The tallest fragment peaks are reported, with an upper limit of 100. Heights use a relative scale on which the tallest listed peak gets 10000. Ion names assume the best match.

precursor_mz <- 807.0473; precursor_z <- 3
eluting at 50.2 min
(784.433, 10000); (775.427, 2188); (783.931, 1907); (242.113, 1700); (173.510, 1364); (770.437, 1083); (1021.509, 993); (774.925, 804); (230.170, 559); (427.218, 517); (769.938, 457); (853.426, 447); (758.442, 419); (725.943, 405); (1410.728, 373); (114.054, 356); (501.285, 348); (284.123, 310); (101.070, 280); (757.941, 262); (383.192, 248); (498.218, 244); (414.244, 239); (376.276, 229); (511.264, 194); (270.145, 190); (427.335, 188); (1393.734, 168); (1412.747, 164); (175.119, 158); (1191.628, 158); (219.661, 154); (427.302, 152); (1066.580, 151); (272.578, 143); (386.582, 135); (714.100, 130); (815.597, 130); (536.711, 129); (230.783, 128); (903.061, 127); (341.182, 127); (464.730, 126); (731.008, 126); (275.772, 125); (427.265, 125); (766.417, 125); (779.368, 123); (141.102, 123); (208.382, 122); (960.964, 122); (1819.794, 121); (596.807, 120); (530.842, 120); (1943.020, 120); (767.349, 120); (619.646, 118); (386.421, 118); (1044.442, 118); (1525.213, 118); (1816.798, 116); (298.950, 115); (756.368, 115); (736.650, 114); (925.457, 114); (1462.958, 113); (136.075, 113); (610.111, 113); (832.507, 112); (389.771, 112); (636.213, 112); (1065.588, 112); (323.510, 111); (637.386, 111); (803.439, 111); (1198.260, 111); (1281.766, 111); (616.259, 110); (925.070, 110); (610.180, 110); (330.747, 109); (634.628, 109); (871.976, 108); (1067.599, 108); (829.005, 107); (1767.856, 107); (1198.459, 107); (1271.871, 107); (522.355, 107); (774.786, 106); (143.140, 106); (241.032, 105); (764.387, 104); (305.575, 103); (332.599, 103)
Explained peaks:
* 175.119 = y1 +R
* 414.244 = y4 +PAA
* 756.368 = y7 +NNN
* 853.426 = y8 +P
* 427.218 = y8²⁺
* 1021.509 = y10 +PA
* 511.264 = y10²⁺
* 1191.628 = y12 +GL
* 114.054 = b1 +(+42.01)-A
* 242.113 = b2 +Q
* 341.182 = b3 +V
* 101.070 = immonium Q
Interpretation: (+42.01)-AQVPGEVDNM(+15.99)EGLPAPNNNPAAR, 90%
PTMs: acetylation on the N-terminus and oxidation on M10
Formula: C100H159N31O37S
Error: -1.4 ppm
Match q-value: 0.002
Protein: Spectrin beta chain, non-erythrocytic 4 (SPTBN4, Q9H254)
Protein positions: 2-24

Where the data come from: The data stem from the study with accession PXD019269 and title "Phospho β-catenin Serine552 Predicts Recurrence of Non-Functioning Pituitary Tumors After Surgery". Source species: Homo sapiens. The sample: material: pituitary tumour tissue; clinical group: non-functioning pituitary tumour; extract: TiO2 phosphopeptide enrichment; tmt channels: non-invasive/non-recurrent (126), invasive (127, 129), recurrent (130); fraction: bRPLC fraction 10. Protein digestion was performed with trypsin. Fragmentation by HCD; spectra measured on LTQ Orbitrap.